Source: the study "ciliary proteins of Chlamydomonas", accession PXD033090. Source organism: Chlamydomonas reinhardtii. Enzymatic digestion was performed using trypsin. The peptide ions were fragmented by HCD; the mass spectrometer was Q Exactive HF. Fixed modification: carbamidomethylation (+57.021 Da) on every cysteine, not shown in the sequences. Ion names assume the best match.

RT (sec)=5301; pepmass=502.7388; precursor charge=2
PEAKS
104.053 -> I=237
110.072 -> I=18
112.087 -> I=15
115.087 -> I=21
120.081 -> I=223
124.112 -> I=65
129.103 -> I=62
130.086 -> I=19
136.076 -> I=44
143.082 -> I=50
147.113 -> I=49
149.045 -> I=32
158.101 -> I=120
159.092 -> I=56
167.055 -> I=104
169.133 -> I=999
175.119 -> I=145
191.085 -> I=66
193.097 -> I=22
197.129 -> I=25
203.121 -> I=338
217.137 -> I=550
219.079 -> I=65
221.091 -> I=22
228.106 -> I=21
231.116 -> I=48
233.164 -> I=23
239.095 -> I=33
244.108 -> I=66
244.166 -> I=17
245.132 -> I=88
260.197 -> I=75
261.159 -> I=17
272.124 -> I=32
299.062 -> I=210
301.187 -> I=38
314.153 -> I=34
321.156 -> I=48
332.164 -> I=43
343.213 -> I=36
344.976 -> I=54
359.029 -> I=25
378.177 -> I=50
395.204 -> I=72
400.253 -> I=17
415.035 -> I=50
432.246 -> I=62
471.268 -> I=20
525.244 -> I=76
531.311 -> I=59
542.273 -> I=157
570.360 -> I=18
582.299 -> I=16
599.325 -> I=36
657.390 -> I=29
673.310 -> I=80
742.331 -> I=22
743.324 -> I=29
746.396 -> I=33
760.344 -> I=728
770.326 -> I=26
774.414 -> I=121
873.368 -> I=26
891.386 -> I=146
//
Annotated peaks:
imm M 104.053
imm R-NH3 112.087
imm F 120.081
imm Y 136.076
y1+ 175.119
internal MS-CO 191.085
internal GY-CO 193.097
a2+ 217.137
internal MS 219.079
internal GY 221.091
b2+ 245.132
b3-H2O+ 314.153
y2-NH3+ 321.156
b3+ 332.164
y3-NH3+ 378.177
y3+ 395.204
y4-NH3+ 525.244
y4+ 542.273
y5+ 673.310
y6-H2O+ 742.331
y6-NH3+ 743.324
y6+ 760.344
y7-H2O+ 873.368
y7+ 891.386
Possible identities:
1. LMSMFGYR (confidence 0.99)
Molecular formula: C45H69N11O11S2
Calculated monoisotopic mass: 1003.4619 Da
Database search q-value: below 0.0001
Residues whose order the peaks leave open: G6-Y7